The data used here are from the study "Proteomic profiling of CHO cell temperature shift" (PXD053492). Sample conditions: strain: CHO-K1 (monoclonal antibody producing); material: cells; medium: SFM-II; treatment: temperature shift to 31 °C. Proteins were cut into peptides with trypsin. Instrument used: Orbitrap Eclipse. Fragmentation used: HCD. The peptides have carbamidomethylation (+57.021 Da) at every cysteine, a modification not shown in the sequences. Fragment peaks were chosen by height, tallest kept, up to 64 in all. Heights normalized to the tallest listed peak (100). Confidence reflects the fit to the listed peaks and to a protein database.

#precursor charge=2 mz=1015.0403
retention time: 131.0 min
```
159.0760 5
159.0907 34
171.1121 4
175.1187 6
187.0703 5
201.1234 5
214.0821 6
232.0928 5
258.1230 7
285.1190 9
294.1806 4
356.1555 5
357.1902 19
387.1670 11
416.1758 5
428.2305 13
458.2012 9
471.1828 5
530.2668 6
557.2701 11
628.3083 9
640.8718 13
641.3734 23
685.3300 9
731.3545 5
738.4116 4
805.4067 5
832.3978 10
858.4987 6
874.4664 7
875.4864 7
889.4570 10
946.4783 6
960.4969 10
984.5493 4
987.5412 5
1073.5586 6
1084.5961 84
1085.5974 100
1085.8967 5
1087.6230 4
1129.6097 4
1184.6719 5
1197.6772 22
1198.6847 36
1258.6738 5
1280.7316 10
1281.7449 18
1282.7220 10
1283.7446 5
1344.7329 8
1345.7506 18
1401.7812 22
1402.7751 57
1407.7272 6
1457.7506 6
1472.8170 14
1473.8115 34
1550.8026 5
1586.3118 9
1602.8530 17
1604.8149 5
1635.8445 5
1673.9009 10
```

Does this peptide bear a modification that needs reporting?
None.

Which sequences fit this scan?
1. AVWAEAGFLPETELLNLR: confident

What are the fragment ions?
1085.5974 [y9 iso1] | 1084.5961 [y9] | 159.0907 [imm. W] | 1401.7812 [y12] | 1197.6772 [y10] | 357.1902 [b3] | 1472.8170 [y13] | 428.2305 [b4] | 387.1670 [internal WAE] | 557.2701 [b5] | 832.3978 [b8] | 628.3083 [b6] | 685.3300 [b7] | 458.2012 [internal WAEA] | 1344.7329 [y11] | 175.1187 [y1] | 858.4987 [y7] | 987.5412 [y8] | 171.1121 [b2]

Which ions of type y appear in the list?
y1, y7, y8, y9, y10, y11, y12 and y13.

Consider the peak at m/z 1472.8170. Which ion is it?
That's y13 at m/z 1472.8170, in other words the last 13 residues (AGFLPETELLNLR), charge 1+.

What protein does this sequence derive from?
Transketolase (Tkt, G3GUU5), residues 84 to 101.

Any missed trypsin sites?
There are none.